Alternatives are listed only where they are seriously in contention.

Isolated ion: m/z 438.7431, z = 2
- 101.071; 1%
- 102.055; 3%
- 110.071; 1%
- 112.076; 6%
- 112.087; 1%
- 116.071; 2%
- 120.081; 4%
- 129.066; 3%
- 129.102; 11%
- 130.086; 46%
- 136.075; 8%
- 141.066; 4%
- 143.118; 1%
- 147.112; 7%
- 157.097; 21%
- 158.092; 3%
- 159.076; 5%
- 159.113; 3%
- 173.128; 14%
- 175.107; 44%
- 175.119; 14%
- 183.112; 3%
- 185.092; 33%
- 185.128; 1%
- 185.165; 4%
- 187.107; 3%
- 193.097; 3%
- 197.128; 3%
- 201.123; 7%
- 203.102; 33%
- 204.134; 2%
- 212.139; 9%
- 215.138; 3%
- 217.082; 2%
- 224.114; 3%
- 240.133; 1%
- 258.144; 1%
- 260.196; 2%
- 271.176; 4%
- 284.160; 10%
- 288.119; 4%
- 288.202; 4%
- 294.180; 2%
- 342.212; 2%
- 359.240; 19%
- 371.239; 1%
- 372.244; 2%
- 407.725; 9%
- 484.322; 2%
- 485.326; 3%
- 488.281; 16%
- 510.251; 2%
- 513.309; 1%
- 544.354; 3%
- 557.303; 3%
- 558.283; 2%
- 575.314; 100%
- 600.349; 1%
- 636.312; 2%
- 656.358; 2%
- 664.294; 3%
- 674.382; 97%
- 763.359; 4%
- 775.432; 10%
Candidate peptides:
#1 TTVSQ(deam)ALR	secure
Formula: C36H65N11O14
Calculated mass: 875.4712 Da
Explained intensity: 69%
Cleavages seen: 7 of 7
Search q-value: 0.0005
Protein: Large ribosomal subunit protein uL4 (rpl4, Q54Z69)
Position in protein: 214-221
Neutral mass: 875.472 Da
Residues the ladder does not order: none
Matched peaks:
- 112.087: imm(R-NH3)
- 158.092: y1-NH3
- 159.113: VS-CO internal
- 173.128: TV-CO internal
- 175.107: a2
- 175.119: y1
- 183.112: TV-H2O internal
- 185.092: b2-H2O
- 185.128: AL internal
- 187.107: VS internal
- 201.123: TV internal
- 203.102: b2
- 217.082: SQ(deam) internal
- 271.176: y2-NH3
- 284.160: b3-H2O
- 288.119: SQ(deam)A internal
- 288.202: y2
- 342.212: y3-NH3
- 359.240: y3
- 488.281: y4
- 557.303: y5-H2O
- 558.283: y5-NH3
- 575.314: y5
- 674.382: y6
- 775.432: y7

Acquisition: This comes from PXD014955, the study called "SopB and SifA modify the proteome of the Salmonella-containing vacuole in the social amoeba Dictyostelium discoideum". The study's record names Dictyostelium discoideum and Salmonella enterica subsp. enterica serovar Typhimurium str. 14028S. Recorded for this sample: fraction: gel slice 7. Enzyme: trypsin. Run on Q Exactive, fragmented with HCD.